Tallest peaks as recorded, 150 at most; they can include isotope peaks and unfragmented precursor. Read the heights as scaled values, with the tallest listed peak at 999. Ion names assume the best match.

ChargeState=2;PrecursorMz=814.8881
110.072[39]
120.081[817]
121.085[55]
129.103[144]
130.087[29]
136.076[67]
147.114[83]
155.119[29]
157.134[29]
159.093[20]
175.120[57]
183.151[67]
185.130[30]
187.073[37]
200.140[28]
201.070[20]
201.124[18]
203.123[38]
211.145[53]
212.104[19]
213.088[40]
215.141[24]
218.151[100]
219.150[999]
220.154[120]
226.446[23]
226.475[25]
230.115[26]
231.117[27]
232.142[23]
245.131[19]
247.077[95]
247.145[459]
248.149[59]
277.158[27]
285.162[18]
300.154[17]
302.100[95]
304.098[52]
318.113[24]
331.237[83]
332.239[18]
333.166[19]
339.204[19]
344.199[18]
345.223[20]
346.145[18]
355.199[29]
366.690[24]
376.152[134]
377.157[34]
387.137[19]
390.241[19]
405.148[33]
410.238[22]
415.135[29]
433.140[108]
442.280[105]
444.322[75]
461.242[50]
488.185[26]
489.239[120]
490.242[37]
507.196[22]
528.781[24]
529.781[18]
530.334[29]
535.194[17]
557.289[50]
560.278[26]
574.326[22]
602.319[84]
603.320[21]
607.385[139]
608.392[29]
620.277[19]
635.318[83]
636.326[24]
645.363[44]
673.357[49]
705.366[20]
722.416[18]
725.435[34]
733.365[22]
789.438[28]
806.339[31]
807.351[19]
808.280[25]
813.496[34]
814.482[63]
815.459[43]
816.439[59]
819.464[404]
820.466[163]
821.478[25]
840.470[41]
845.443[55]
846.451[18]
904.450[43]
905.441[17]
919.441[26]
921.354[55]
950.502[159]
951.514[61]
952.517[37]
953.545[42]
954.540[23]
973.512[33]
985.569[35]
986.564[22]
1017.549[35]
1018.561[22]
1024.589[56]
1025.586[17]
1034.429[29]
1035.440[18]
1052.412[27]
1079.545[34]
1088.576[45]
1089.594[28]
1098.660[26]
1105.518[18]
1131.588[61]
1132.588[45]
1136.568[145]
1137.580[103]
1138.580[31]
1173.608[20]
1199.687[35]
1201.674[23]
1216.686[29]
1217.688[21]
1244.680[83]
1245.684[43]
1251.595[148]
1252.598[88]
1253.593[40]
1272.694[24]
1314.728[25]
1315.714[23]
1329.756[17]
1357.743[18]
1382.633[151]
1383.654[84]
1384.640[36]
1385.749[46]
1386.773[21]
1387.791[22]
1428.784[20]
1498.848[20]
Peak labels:
147.114	y1
218.151	y2
331.237	y3
444.322	y4
607.385	y5
722.416	y6
819.464	y7
410.238	y7 2+
950.502	y8
1079.545	y9
1136.568	y10
1251.595	y11
1382.633	y12
247.145	b2
129.103	y1-H2O
130.087	y1-NH3
200.140	y2-H2O
201.124	y2-NH3
560.278	y10-NH3 2+
219.150	a2
157.134	int(LA-CO)
185.130	int(LA)
187.073	int(GE)
203.123	int(VM-CO)
213.088	int(PD)
231.117	int(VM)
247.077	int(MD)
277.158	int(YL)
302.100	int(DGE)
304.098	int(MDG)
318.113	int(GEM)
346.145	int(VMD)
376.152	int(PDY)
390.241	int(YLL)
433.140	int(MDGE)
489.239	int(PDYL)
507.196	int(MPDY)
602.319	int(PDYLL)
673.357	int(PDYLLA)
120.081	imm(F)
136.076	imm(Y)
121.085	imm(F) 13C
220.154	a2 13C
248.149	b2 13C
332.239	y3 13C
377.157	int(PDY) 13C
490.242	int(PDYL) 13C
603.320	int(PDYLL) 13C
608.392	y5 13C
820.466	y7 13C
951.514	y8 13C
952.517	y8 13C2
1137.580	y10 13C
1138.580	y10 13C2
1252.598	y11 13C
1253.593	y11 13C2
Suggested sequence: FVMDGEMPDYLLAK
How sure: 99%
PTMs: none
Elemental formula: C74H113N15O22S2
Calculated monoisotopic mass: 1627.7626 Da
Mass error: -0.6 ppm
Bond coverage: 12 of 13
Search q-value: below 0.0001
Precursor neutral mass: 1627.762 Da
Order not fixed by the main ion series: F1-V2
Apparently also in the isolation window: RSVYEPLQTGLIAIDSM[Oxidation]IPIGR [z=3] - y1 175.120, y2 232.142, y3 345.223, y4 442.280, b5 635.318, y7 789.438, b8 973.512, y9 1017.549, y10 1088.576, b10 1131.588, y11 1201.674, b13 1428.784

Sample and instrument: The digest was prepared with trypsin. For these spectra the fragmentation method was HCD.